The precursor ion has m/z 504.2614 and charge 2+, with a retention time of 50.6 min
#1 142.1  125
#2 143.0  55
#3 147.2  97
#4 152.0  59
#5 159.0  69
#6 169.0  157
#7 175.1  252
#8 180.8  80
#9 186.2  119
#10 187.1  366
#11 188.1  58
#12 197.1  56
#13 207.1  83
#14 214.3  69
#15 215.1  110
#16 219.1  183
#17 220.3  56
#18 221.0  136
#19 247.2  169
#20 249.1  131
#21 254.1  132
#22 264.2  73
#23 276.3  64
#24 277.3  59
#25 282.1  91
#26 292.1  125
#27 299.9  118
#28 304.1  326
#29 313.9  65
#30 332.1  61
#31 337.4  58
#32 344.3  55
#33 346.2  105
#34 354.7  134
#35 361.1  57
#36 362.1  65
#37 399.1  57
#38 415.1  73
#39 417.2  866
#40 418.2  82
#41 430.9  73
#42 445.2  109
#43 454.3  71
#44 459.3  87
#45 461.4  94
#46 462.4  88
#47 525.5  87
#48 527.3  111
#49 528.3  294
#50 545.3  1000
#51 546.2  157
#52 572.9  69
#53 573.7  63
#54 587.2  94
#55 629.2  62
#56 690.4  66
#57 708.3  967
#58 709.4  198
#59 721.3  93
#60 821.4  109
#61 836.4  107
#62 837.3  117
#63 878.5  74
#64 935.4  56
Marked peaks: y_1 175.1, y_2 304.1, y_3 417.2, y_4 545.3, y_5 708.3, y_5^2 354.7, y_6 821.4, y_7 878.5, b_2 187.1, y_3-H2O 399.1, y_4-H2O 527.3, y_4-NH3 528.3, y_5-H2O 690.4, b_2-H2O 169.0, b_3-H2O 282.1, b_4-H2O 445.2, a_2 159.0, y_3 iso1 418.2, y_4 iso1 546.2, y_5 iso1 709.4
Sequences that fit:
#1 EGLYQLER - 0.99
Mods: none | Molecular formula: C44H70N12O15 | Calculated mass: 1006.5084 Da | Cleavages seen: 7 of 7 | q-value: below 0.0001 | Taxon: Filifactor alocis | Neutral mass: 1006.508 Da

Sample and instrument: Species of origin: Filifactor alocis. Sample details: material: cells; medium: fastidious anaerobe agar; time: 3 days; extract: tryptic digest (PreOmics iST). Digest: trypsin. The spectra come from Orbitrap Fusion, and fragmentation was by HCD. Fragment m/z values are accurate only to about 0.5.